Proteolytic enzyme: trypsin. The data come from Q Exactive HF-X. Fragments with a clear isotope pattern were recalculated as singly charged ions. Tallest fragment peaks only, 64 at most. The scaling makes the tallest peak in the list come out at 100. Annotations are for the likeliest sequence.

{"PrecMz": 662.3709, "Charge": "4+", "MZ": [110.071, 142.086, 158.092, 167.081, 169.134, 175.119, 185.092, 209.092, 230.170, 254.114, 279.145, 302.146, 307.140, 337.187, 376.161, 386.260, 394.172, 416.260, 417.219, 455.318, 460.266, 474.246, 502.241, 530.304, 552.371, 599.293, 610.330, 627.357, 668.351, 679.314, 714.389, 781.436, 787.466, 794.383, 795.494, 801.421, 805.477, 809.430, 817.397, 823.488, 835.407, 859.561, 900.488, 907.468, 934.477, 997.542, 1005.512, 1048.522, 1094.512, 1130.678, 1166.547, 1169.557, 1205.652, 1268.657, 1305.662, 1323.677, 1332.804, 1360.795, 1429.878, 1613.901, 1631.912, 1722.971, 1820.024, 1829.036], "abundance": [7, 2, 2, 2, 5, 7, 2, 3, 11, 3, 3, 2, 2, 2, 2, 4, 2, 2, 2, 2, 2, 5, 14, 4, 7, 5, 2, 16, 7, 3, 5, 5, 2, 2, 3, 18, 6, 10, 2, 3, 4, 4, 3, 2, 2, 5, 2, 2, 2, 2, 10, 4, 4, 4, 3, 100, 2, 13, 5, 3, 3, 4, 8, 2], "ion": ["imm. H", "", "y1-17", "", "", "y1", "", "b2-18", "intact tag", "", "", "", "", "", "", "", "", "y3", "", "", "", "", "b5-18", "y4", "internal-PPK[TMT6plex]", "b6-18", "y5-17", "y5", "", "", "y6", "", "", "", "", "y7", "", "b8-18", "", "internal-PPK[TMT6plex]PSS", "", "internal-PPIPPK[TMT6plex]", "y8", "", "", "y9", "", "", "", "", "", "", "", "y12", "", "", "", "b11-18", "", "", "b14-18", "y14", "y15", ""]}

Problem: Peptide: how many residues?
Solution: It contains 23 residues.

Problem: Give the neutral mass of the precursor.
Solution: 2645.454 Da, i.e. (m/z − 1.00728) × 4.

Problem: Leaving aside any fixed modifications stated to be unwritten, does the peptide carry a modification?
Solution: Yes, list a TMT 6/10/11-plex tag on K11.

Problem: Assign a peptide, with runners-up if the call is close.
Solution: EPGVHPPIPPK[TMT6plex]PSSPVSSPNQLR
Probability correct: 0.99
Next best: none

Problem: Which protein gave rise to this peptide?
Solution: Sciellin (SCEL, O95171), residues 183 to 205.

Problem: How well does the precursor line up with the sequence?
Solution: The computed m/z is 662.3696; the error is therefore +2.0 ppm.

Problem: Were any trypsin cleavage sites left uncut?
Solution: The peptide contains none.